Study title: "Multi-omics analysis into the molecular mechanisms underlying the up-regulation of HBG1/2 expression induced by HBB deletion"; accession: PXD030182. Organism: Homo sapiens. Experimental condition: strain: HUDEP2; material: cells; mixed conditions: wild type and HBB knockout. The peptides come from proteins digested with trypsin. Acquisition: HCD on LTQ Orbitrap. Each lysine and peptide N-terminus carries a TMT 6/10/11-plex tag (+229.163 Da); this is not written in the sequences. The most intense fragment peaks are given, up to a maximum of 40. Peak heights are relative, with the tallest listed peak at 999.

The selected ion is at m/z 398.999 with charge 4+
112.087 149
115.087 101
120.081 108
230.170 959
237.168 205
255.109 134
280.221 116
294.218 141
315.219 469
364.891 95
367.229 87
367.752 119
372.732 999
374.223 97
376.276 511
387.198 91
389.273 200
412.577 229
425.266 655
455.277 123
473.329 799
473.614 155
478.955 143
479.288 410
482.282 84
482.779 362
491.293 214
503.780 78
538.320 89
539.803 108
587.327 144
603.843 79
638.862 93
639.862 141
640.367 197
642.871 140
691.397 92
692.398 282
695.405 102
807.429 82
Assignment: KFDDRPK
Conf.: very strong, 99%
Elemental formula: C64[13C]12H124N15[15N]3O18 | Intensity explained: 60% | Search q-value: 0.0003 | Taxon: Homo sapiens
Peak annotations:
376.276  y1
473.329  y2
237.168  y2 2+
315.219  y3 2+
372.732  y4 2+
503.780  y6 2+
294.218  b1 2+
367.752  b2 2+
425.266  b3 2+
482.779  b4 2+
374.223  b5 3+
112.087  imm. R-NH3
120.081  imm. F
230.170  whole tag